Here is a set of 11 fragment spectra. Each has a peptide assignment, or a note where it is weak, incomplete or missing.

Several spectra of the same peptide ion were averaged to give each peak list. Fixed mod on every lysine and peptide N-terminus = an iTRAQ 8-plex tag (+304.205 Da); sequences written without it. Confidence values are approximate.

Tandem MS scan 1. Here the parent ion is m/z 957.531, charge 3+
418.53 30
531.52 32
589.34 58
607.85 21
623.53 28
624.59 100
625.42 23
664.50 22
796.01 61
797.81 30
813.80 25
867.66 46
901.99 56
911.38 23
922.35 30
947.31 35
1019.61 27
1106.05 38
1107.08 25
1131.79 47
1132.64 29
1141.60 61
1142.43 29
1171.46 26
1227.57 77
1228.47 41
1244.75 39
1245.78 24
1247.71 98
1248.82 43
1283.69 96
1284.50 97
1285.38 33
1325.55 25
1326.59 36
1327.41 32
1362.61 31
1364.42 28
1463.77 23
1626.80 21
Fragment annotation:
624.59 y(8)^2
1247.71 y(8)
1227.57 y(19)^2
1141.60 b(15)^2
589.34 y(5)
1131.79 b(8)
1248.82 y(8) 13C
1244.75 b(9)
1106.05 y(17)^2
531.52 b(2)
418.53 b(1)
1132.64 b(8) 13C
813.80 y(11)^2
1245.78 b(9) 13C
1463.77 y(10)
1626.80 y(11)
Leading candidate: LIETGEAIIYSEPEKPVMSR
Posterior probability: 90%
Modifications: only the fixed ones; Intensity explained: 45%; Bonds covered: 8 of 19

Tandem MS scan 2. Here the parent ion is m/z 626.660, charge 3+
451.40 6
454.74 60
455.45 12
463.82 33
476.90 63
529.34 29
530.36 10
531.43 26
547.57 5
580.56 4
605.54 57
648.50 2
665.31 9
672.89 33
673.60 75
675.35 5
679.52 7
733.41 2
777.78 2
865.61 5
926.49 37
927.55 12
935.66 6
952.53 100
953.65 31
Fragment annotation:
952.53 y(8)
476.90 y(8)^2
605.54 y(5)
926.49 b(5)
953.65 y(8) 13C
531.43 b(2)
927.55 b(5) 13C
665.31 y(11)-H2O^2
Leading candidate: IIM[Oxidation]TM[Oxidation]PSYTSLER
Posterior probability: 90%
Modifications: oxidation on M3 and oxidation on M5; Intensity explained: 53%; Bonds covered: 3 of 12

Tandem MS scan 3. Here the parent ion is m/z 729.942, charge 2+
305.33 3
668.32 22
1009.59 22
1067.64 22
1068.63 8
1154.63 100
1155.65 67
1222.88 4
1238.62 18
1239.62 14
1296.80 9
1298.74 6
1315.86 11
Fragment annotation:
668.32 b(3)
1067.64 y(6)
1068.63 y(6) 13C
Leading candidate: SFEQVLK
Posterior probability: 90%
Modifications: only the fixed ones; Intensity explained: 17%; Bonds covered: 2 of 6

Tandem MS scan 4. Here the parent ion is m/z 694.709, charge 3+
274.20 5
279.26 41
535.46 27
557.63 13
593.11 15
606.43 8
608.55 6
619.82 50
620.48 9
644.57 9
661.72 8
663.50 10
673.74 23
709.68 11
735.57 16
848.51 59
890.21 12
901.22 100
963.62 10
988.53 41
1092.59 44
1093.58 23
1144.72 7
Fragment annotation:
848.51 b(13)^2
619.82 b(9)^2
1144.72 y(10)
Leading candidate: SFATNLDNATNELVIR
Posterior probability: 60%

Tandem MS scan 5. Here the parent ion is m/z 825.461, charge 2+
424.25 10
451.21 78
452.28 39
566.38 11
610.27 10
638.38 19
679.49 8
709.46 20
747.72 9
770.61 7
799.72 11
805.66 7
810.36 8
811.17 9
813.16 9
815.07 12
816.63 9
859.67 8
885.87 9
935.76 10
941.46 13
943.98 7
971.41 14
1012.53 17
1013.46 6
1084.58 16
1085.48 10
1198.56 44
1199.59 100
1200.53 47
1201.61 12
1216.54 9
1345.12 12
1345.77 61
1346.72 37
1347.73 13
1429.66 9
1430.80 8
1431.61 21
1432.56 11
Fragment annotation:
1199.59 b(7)
451.21 y(1)
1200.53 b(7) 13C
1198.56 y(7)
709.46 b(3)
638.38 b(2)
1012.53 y(6)
1084.58 b(6)
971.41 b(5)
941.46 y(5)
566.38 y(2)
1085.48 b(6) 13C
424.25 a(1)
610.27 a(2)
816.63 precursor-H2O^2
679.49 y(3)
1013.46 y(6) 13C
Leading candidate: FWADFIDK
Posterior probability: 99%
Modifications: only the fixed ones; Intensity explained: 56%; Bonds covered: 6 of 7

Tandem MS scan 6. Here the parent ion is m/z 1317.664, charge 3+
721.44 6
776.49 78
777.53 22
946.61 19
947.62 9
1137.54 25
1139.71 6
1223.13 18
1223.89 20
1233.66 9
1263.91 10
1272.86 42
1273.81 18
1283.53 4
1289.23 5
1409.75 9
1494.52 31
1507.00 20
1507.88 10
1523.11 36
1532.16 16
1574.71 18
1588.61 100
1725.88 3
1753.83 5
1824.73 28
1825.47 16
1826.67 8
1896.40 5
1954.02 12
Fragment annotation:
1588.61 b(27)^2
776.49 y(4)
1272.86 b(21)^2
1523.11 b(26)-H2O^2 or b(26)-NH3^2
1494.52 b(25)-H2O^2
1137.54 b(8)
777.53 y(4) 13C
1507.00 y(11)
946.61 y(6)
1223.13 b(20)^2
1532.16 b(26)^2
1954.02 b(16)
1263.91 b(21)-H2O^2
1507.88 y(11) 13C
1233.66 y(8)
947.62 y(6) 13C
721.44 b(4)
Leading candidate: AESETGEEGPMVTESDIQHIVSSWTGIPVEK
Posterior probability: 90%
Modifications: only the fixed ones; Intensity explained: 76%; Bonds covered: 9 of 30

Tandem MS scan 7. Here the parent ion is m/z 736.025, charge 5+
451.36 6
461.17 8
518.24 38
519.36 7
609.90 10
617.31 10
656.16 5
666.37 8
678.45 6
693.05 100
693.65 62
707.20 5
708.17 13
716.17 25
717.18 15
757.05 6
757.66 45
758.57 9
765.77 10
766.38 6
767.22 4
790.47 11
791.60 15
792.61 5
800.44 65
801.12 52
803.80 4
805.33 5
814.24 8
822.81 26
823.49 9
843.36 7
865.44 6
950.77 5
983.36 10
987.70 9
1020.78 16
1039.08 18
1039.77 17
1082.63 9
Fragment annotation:
800.44 y(16)^2
518.24 y(5)
716.17 y(7)
1039.08 b(14)^2
791.60 y(16)-H2O^2
717.18 y(7) 13C
617.31 y(6)
461.17 y(4)
519.36 y(5) 13C
Leading candidate: VVMATDLLALTVLKPPGEFGADIVVGSAQR
Posterior probability: 90%
Modifications: only the fixed ones; Intensity explained: 29%; Bonds covered: 5 of 29

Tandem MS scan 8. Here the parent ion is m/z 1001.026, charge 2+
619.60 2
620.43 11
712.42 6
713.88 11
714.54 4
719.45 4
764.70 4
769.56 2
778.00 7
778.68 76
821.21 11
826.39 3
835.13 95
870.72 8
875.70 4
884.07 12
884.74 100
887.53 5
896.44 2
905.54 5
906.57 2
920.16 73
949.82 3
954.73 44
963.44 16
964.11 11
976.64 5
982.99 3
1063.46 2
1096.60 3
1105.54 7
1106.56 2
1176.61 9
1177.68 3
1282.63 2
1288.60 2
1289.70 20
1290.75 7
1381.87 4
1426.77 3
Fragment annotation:
884.74 b(14)^2
835.13 b(13)^2
778.68 b(12)^2
920.16 b(15)^2
954.73 b(16)-H2O^2
1289.70 b(10)
963.44 b(16)^2
713.88 b(11)^2
620.43 b(3)
1176.61 b(9)
1290.75 b(10) 13C
1105.54 b(8)
712.42 y(7)
887.53 b(6)-H2O
976.64 b(7)
905.54 b(6)
1381.87 y(14)
719.45 b(4)
1096.60 y(11)
1426.77 b(11)
1106.56 b(8) 13C
896.44 y(9)
906.57 b(6) 13C
1282.63 y(13)
Leading candidate: AEDVSVAEAIHEIVASG
Posterior probability: 99%
Modifications: only the fixed ones; Intensity explained: 86%; Bonds covered: 13 of 16

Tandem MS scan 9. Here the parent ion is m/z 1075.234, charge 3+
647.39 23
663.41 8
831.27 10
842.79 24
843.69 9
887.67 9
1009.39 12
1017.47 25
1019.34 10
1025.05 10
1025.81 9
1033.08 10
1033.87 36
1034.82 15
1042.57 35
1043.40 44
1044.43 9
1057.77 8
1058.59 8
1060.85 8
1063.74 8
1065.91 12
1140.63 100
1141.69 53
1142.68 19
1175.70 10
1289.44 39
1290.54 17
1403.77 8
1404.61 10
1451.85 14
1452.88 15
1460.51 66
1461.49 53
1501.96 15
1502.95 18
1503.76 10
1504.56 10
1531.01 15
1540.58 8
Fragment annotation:
1140.63 y(11)
1141.69 y(11) 13C
1043.40 y(10)
1289.44 y(20)^2
1042.57 b(12)^2
647.39 b(3)
1025.05 y(16)^2
1175.70 b(7)
1044.43 y(10) 13C
663.41 y(6)
1403.77 y(22)^2
1058.59 b(6)-H2O
Leading candidate: LNDWNEVMEESKPGPLLTTQSAR
Posterior probability: 90%
Modifications: only the fixed ones; Intensity explained: 42%; Bonds covered: 6 of 22

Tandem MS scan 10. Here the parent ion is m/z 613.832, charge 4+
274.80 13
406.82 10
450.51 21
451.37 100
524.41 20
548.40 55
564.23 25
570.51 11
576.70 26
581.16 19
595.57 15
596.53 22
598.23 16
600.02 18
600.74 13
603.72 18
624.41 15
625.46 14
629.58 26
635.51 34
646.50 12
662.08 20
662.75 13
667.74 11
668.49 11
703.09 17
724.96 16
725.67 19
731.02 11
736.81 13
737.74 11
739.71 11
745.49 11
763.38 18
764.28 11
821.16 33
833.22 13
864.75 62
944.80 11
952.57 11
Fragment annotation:
451.37 y(1)
864.75 y(13)^2
635.51 y(3)
821.16 y(12)^2
524.41 y(7)^2
763.38 y(11)^2
Leading candidate: SYGLSDEDFSAVIEALK
Posterior probability: 99%
Modifications: only the fixed ones; Intensity explained: 32%; Bonds covered: 6 of 16

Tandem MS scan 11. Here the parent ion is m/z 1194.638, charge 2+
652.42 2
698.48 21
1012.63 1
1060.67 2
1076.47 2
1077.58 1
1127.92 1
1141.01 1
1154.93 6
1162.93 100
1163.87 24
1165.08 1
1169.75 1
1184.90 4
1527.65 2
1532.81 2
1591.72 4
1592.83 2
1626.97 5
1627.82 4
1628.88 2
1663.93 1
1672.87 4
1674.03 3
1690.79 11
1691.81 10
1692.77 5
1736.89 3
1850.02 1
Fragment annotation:
698.48 y(6)
1690.79 b(12)
1691.81 b(12) 13C
1591.72 b(11)
1672.87 b(12)-H2O
1674.03 b(12)-H2O 13C
1736.89 y(15)
652.42 b(3)
1592.83 b(11) 13C
1076.47 b(7)
1532.81 y(13)
1077.58 b(7) 13C
Leading candidate: SFIGM[Oxidation]GYYNTHVPTVILR
Posterior probability: 90%
Modifications: oxidation on M5; Intensity explained: 29%; Bonds covered: 5 of 17

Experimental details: Sample species: Arabidopsis thaliana. How were the ions fragmented? By CID. Low-resolution MS/MS; allow 0.5 m/z on fragment masses.